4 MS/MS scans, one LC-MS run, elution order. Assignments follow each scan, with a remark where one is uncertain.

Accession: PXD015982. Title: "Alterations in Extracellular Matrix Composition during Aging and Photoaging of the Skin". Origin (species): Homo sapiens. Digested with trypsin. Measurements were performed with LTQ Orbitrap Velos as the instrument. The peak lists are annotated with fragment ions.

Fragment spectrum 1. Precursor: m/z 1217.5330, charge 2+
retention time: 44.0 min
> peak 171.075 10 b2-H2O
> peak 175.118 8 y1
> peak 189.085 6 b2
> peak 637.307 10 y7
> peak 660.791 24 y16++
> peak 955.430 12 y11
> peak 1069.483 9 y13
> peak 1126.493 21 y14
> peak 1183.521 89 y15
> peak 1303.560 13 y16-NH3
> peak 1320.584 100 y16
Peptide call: STSSFSC(cam)LSRHGGGGGGFGGGGFGSR isolated at M+1 [fairly confident]
From protein: Keratin, type II cytoskeletal 2 epidermal (KRT2, P35908) | Measured neutral mass: 2433.051 Da (M+1 peak)

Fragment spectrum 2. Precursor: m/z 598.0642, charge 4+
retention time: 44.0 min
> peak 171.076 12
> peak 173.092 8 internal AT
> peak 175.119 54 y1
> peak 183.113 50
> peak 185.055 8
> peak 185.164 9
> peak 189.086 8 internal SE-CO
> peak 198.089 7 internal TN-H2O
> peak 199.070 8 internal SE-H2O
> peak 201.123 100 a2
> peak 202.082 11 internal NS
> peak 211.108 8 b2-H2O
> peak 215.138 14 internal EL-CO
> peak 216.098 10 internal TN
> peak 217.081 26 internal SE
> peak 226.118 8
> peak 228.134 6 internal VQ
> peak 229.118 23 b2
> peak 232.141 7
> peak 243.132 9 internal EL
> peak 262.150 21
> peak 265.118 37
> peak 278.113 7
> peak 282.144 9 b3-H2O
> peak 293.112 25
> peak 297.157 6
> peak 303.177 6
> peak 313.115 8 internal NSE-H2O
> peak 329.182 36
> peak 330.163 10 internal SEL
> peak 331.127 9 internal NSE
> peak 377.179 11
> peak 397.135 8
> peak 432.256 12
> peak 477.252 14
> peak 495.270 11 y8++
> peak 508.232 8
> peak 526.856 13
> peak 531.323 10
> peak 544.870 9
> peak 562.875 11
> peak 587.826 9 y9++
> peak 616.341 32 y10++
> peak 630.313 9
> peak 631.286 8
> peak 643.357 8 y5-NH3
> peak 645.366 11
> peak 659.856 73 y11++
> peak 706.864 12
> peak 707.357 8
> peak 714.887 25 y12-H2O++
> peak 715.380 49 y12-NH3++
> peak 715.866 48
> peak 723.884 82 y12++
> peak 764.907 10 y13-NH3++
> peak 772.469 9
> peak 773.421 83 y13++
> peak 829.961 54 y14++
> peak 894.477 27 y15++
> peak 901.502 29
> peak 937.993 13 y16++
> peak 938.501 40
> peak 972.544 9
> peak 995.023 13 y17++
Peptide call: EVATNSELVQSGK(cam)SEISELRR [leaning]
Measured neutral mass: 2388.228 Da

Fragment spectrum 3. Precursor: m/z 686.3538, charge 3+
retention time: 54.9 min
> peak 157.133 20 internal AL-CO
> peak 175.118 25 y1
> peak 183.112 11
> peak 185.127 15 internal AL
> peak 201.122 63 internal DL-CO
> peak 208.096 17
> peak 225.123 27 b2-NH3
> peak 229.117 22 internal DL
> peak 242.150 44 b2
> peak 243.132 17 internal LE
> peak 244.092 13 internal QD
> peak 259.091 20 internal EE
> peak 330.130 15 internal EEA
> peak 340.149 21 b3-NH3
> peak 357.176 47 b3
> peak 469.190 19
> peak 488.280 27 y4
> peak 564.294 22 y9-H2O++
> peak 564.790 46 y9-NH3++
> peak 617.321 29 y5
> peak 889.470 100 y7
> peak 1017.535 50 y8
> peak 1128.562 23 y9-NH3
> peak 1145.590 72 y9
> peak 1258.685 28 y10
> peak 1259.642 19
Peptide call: LQDLEEALQQSK(cam)EELAR [leaning]
Measured neutral mass: 2056.040 Da

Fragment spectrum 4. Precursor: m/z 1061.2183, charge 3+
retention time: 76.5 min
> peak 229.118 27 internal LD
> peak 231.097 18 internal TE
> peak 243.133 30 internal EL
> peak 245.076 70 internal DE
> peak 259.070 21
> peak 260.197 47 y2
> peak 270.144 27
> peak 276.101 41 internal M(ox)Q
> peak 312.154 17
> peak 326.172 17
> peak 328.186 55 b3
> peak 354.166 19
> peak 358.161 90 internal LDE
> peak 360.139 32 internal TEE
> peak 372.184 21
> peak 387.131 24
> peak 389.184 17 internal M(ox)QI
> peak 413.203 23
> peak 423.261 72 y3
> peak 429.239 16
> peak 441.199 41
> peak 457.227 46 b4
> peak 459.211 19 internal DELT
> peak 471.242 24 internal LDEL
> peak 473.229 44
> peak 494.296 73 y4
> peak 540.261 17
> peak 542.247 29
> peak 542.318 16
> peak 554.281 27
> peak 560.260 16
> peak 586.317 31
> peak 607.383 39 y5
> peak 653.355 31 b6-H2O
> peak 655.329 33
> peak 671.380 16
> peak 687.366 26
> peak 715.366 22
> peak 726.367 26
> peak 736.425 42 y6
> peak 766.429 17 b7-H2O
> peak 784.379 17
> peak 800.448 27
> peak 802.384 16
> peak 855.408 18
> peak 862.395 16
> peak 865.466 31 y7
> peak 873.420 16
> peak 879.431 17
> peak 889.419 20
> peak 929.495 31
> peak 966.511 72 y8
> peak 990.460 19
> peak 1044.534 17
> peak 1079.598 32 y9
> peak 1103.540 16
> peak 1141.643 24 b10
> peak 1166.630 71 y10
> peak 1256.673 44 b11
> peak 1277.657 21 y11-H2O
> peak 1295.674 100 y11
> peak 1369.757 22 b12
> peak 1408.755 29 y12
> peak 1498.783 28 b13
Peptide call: VLDELTLTK(cam)ADLEM(ox)QIESLTEELAYLK [leaning]
Measured neutral mass: 3180.633 Da